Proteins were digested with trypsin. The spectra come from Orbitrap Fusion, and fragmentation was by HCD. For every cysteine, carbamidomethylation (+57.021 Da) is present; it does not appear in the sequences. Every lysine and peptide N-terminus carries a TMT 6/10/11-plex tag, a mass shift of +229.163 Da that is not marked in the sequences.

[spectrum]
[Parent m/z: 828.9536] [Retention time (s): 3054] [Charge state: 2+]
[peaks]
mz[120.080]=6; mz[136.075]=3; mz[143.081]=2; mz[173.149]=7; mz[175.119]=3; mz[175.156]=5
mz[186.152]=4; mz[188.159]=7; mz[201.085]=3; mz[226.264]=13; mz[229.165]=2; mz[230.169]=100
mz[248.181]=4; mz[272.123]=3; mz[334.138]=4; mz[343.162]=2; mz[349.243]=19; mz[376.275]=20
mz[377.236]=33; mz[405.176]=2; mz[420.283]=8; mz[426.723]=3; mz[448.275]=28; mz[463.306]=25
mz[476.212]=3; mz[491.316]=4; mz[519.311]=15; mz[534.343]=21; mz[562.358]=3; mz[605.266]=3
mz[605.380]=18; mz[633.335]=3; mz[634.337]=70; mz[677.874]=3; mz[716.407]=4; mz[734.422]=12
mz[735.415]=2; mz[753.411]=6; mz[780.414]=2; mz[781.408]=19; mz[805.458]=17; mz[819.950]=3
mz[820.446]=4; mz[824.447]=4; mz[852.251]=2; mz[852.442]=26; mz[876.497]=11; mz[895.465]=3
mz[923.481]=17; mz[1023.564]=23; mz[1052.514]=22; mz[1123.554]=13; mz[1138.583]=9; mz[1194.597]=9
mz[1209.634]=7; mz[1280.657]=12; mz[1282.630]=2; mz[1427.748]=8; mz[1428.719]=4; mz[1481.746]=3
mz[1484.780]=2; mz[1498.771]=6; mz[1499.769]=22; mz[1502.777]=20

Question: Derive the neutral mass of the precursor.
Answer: First m/z − 1.00728, then × 2: 1655.893 Da.

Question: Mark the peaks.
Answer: 376.275 -> y1 +K, 463.306 -> y2 +S, 534.343 -> y3 +A, 605.380 -> y4 +A, 734.422 -> y5 +E, 805.458 -> y6 +A, 876.497 -> y7 +A, 1023.564 -> y8 +F, 1138.583 -> y9 +D, 1209.634 -> y10 +A, 1280.657 -> y11 +A, 377.236 -> b1 +F, 448.275 -> b2 +A, 519.311 -> b3 +A, 634.337 -> b4 +D, 781.408 -> b5 +F, 852.442 -> b6 +A, 923.481 -> b7 +A, 1052.514 -> b8 +E, 1123.554 -> b9 +A, 1194.597 -> b10 +A, 716.407 -> y5-H2O, 349.243 -> a1, 420.283 -> a2, 491.316 -> a3, 753.411 -> a5, 824.447 -> a6, 819.950 -> prec-H2O^2, 820.446 -> prec-NH3^2, 143.081 -> AA internal, 201.085 -> AE internal, 272.123 -> AAE internal, 334.138 -> ADF internal, 343.162 -> AAEA internal, 405.176 -> AADF internal, 120.080 -> imm. F, 230.169 -> cleaved tag

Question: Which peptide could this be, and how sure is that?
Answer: FAADFAAEAASK (99%)

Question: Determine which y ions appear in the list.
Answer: y1, y2, y3, y4, y5, y6, y7, y8, y9, y10 and y11.

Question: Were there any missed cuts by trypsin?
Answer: Missed cleavages: none.

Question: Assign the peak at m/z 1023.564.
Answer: Identity of m/z 1023.564: y8 - the last 8 residues (FAAEAASK), charge 1+.